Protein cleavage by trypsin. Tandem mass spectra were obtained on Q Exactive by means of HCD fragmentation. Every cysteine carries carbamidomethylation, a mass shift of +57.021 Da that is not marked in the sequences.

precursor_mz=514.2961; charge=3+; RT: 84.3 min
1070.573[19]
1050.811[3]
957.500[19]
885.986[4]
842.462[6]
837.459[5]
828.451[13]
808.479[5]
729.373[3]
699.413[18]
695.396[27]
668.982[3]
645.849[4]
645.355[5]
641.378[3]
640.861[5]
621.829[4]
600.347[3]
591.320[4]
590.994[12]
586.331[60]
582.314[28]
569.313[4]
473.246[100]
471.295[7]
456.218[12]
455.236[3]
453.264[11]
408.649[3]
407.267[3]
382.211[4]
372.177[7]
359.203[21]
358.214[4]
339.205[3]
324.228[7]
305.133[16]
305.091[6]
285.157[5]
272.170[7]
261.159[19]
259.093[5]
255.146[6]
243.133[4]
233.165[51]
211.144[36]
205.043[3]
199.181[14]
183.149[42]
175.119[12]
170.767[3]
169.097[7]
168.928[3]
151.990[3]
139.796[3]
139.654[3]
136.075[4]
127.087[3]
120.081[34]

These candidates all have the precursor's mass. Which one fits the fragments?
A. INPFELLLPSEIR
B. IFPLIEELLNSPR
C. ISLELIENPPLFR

(B)

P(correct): 0.99
Fragment assignments: 473.246 y4, 586.331 y5, 233.165 a2, 183.149 int. PL-CO, 211.144 int. PL, 120.081 imm. F, 582.314 int. PLIEE, 695.396 int. PLIEEL, 359.203 y3, 957.500 y8, 261.159 b2, 1070.573 y9, 699.413 y6, 828.451 y7, 175.119 y1, 456.218 y4-NH3, 324.228 int. PLI, 372.177 int. IEE, 272.170 y2, 471.295 b4, 255.146 y2-NH3, 842.462 b7, 259.093 int. EE, 285.157 y5-NH3^2, 640.861 y11^2, 358.214 b3, 243.133 int. IE, 455.236 y4-H2O